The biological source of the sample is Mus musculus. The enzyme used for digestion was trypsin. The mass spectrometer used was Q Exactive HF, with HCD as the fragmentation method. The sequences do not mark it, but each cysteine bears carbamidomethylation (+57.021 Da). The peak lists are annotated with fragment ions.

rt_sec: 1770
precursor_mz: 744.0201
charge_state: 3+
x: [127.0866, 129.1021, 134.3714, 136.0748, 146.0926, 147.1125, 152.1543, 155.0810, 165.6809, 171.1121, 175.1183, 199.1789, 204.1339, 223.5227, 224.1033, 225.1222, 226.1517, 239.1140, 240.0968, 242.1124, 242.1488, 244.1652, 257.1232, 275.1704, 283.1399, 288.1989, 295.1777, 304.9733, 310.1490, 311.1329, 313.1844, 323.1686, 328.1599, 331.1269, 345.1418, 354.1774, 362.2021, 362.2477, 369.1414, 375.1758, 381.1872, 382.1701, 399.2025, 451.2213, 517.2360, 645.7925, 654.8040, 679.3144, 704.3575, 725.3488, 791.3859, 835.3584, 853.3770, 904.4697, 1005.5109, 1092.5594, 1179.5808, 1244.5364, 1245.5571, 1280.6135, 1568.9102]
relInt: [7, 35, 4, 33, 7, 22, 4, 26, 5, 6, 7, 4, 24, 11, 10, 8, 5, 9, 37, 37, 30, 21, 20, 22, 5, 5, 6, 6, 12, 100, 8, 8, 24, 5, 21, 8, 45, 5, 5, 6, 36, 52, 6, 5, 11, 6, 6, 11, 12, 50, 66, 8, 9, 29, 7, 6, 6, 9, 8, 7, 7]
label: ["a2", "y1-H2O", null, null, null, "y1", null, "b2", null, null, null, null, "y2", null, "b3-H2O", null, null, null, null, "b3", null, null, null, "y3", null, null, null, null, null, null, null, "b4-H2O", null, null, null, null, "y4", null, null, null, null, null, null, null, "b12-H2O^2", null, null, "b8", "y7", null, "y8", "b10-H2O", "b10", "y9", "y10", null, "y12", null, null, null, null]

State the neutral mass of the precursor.
From (m/z − 1.00728) × 3 we get 2229.038 Da.

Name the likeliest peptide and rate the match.
PGSVGSGHSSPTSSTLSENVSAGK
P(correct): 99%

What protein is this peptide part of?
Histone-lysine N-methyltransferase SETDB1 (Setdb1, O88974), residues 495 to 518.

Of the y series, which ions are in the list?
y1, y2, y3, y4, y7, y8, y9, y10 and y12.